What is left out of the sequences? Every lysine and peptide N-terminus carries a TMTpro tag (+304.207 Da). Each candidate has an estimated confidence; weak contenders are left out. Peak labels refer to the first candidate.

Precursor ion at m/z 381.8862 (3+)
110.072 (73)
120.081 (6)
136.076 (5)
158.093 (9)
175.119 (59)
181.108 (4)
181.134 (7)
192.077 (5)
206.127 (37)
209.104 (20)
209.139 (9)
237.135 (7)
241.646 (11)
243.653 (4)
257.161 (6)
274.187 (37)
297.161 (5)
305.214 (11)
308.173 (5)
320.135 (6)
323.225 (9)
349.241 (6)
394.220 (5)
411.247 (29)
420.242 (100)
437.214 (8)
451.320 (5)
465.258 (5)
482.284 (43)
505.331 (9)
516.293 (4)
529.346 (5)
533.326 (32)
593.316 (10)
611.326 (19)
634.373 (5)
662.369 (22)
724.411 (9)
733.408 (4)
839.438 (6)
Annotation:
175.119 y1
274.187 y2
411.247 y3
206.127 y3++
482.284 y4
241.646 y4++
611.326 y5
724.411 y6
420.242 b1
533.326 b2
662.369 b3
733.408 b4
158.093 y1-NH3
257.161 y2-NH3
394.220 y3-NH3
465.258 y4-NH3
593.316 y5-H2O
297.161 y5-H2O++
505.331 a2
634.373 a3
181.108 int AH-CO
209.104 int AH
209.139 int HV-CO
237.135 int HV
308.173 int AHV
437.214 int EAHV
110.072 immonium H
305.214 tag ion
Potential peptides:
1. DLEAHVR (0.99)
Calculated monoisotopic mass: 1142.6369 Da; Share of listed intensity explained: 90%; Organism: Homo sapiens; Residues the ladder does not order: none

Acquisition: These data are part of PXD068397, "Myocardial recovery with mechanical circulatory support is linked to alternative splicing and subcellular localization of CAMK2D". Biological source: Homo sapiens. The proteins underwent trypsin digestion. The peptides were measured on Q Exactive HF-X. Peaks come from MaxQuant's processed lists, in which most multiply charged fragments are given as 1+.